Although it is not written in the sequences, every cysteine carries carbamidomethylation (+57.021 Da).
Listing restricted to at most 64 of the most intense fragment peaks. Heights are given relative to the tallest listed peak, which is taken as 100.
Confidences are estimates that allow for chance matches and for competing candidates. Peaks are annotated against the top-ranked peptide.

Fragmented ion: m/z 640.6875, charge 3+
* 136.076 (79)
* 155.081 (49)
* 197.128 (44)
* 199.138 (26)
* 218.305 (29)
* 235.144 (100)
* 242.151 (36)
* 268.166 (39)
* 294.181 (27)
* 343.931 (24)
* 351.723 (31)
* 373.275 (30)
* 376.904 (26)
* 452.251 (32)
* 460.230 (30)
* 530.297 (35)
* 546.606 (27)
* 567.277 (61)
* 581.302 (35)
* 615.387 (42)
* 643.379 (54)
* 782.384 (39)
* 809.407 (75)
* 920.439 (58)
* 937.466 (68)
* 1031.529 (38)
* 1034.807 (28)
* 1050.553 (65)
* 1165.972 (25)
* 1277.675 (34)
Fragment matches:
m/z 294.181: y2
m/z 452.251: y4
m/z 567.277: y5
m/z 809.407: y7
m/z 937.466: y8
m/z 1050.553: y9
m/z 1277.675: y11
m/z 530.297: b5
m/z 643.379: b6
m/z 920.439: y8-NH3
m/z 460.230: y8-H2O++
m/z 581.302: y10-NH3++
m/z 235.144: a2
m/z 615.387: a6
m/z 155.081: internal-GP
m/z 242.151: internal-QL
m/z 268.166: internal-GPL
m/z 136.076: imm Y
Best match: YVGPLLVQLQELDGTFK (high, 99%)
Modified residues: none
Theoretical neutral mass: 1919.0404 Da
Error: +0.1 ppm
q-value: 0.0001
Measured neutral mass: 1919.041 Da

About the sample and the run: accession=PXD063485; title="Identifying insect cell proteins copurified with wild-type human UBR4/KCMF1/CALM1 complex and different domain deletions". In terms of species, the sample is from Trichoplusia ni. Sample details: strain: High Five cells; material: purified recombinant human UBR4/KCMF1/CALM1 complex with copurified insect proteins; extract: HisTrap affinity and size-exclusion purification. Digestion enzyme: trypsin. Instrument: Orbitrap Exploris 480, HCD.